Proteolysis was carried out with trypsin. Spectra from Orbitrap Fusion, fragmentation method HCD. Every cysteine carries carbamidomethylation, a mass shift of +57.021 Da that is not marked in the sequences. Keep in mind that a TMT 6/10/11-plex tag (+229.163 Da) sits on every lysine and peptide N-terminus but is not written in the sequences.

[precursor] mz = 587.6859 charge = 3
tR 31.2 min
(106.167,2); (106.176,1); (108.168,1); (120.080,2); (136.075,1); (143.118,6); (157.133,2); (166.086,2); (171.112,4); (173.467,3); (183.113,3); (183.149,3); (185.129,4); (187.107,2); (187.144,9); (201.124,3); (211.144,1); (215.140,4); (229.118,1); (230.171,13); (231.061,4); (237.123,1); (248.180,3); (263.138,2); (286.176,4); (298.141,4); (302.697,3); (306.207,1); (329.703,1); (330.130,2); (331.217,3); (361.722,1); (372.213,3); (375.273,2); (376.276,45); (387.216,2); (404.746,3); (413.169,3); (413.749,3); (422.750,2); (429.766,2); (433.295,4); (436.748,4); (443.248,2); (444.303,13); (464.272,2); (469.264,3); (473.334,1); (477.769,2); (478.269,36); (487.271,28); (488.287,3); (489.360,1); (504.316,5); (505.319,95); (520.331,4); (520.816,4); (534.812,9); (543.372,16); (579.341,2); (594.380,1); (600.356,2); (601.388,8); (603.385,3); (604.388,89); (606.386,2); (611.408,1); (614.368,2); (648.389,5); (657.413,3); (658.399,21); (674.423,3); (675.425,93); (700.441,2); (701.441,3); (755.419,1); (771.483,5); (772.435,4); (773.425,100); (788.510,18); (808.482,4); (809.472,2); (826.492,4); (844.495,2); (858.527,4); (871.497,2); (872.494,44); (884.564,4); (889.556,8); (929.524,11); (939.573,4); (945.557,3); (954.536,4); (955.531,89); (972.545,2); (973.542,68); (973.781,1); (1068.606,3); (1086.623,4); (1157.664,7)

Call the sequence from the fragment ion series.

For the precursor at m/z 587.6859 in charge state 3+, the neutral mass is 1760.036 Da.

y fragments, read from the C-terminus, starting with one water and one proton (19.018):
y1 376.276: +357.258 = K(+229.16)
y2 505.319: +129.043 = E
y3 604.388: +99.069 = V
y4 675.425: +71.037 = A
y5 788.510: +113.085 = L/I
y6 889.556: +101.046 = T
From the final y ion to the whole peptide (MH+): 871.49 = a gap, not read here

Start at 1.007 (a proton) and follow the b series from the N-terminus:
b1 331.217: +330.210 = T with the terminal +229.16
b2 444.303: +113.086 = L/I
b3 543.372: +99.069 = V
b4 658.399: +115.027 = D
b5 773.425: +115.026 = D
b6 872.494: +99.069 = V
b7 973.542: +101.048 = T
b8 1086.623: +113.081 = L/I
b9 1157.664: +71.041 = A
Beyond the last b ion, up to the whole peptide (MH+, less water): 585.37 = a gap, not read here

Result: TIVDDVTIAVEK, 1760.034 Da (calculated). Telling L from I takes more than these masses.

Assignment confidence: 99%
What each peak is: 143.118 is AV-CO internal; 157.133 is IA-CO internal; 171.112 is AV internal; 183.113 is VT-H2O internal; 185.129 is IA internal; 187.144 is TI-CO internal; 201.124 is VT internal; 215.140 is TI internal; 229.118 is VE internal; 230.171 is intact tag; 231.061 is DD internal; 286.176 is TIA internal; 302.697 is y3++; 329.703 is y4-NH3++; 330.130 is VDD internal; 331.217 is b1; 376.276 is y1; 444.303 is b2; 505.319 is y2; 543.372 is b3; 604.388 is y3; 657.413 is y4-H2O; 658.399 is b4; 675.425 is y4; 755.419 is b5-H2O; 771.483 is y5-NH3; 773.425 is b5; 788.510 is y5; 844.495 is a6; 872.494 is b6; 889.556 is y6; 955.531 is b7-H2O; 973.542 is b7; 1068.606 is b8-H2O; 1086.623 is b8; 1157.664 is b9